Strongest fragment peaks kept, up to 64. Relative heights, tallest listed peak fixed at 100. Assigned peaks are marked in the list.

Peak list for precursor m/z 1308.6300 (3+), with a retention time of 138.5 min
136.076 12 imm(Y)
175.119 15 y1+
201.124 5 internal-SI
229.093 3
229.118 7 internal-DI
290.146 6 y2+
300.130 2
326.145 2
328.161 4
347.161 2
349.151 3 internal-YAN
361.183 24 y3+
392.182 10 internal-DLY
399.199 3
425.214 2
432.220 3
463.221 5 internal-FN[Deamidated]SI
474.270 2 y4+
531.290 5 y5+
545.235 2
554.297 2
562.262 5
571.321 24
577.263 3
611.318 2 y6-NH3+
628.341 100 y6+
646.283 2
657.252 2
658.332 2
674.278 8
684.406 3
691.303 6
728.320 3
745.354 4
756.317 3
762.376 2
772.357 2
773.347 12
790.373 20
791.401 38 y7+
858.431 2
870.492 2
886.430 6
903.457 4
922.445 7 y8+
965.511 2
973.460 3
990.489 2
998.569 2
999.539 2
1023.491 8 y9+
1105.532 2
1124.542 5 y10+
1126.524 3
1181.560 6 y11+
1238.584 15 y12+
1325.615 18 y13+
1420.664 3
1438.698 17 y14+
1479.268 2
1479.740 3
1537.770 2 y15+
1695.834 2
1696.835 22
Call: TFN[Deamidated]SIMKC[Carbamidomethyl]DVDIRKDLYANTVLSGGTTMYPGIADR
Posterior probability: 45%
Also possible: TFNSIMKC[Carbamidomethyl]DVDIRKDLYAN[Deamidated]TVLSGGTTMYPGIADR (30%); TFNSIMKC[Carbamidomethyl]DVDIRKDLYANTVLSGGTTMYPGIADR isolated at M+1 (10%)

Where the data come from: The sample originates from Homo sapiens. Fragment ions were generated by HCD.